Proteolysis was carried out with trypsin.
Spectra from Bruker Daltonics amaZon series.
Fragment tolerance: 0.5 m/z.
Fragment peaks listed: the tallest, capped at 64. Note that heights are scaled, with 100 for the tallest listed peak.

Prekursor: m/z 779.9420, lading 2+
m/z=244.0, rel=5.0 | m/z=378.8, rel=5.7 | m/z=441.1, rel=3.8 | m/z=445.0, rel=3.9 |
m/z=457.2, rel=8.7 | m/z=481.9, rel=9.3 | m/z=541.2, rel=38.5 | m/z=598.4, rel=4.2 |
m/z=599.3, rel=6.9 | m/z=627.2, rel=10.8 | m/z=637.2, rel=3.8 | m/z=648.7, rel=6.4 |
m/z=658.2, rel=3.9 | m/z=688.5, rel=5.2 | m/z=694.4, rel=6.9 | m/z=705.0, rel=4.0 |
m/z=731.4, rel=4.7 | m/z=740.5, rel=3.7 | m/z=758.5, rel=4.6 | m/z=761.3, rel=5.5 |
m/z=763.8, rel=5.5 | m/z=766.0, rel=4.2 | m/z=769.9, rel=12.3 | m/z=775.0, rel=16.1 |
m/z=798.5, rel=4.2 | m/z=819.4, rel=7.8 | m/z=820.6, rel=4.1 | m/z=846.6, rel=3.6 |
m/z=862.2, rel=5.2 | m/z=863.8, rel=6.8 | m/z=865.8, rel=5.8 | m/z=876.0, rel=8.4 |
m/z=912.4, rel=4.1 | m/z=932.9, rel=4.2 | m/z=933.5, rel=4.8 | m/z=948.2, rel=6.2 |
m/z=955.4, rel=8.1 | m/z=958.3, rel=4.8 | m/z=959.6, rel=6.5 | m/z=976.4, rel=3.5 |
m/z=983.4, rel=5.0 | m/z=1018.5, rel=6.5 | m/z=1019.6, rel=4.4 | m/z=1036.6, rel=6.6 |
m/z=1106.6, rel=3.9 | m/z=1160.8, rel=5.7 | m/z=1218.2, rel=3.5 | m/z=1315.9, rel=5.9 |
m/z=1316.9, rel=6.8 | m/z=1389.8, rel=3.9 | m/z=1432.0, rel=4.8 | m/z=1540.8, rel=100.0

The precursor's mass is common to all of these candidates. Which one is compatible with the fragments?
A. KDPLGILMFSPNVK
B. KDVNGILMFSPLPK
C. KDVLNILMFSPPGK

Answer: B
Compare the matched b and y ions: 5 for A, 11 for B and 5 for C.

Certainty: 0.99
What each peak is: 457.2 is b4 | 541.2 is y5 | 599.3 is a6 | 627.2 is b6 | 688.5 is y6 | 740.5 is b7 | 819.4 is y7 | 820.6 is y7 M+1 | 1018.5 is b9 | 1019.6 is b9 M+1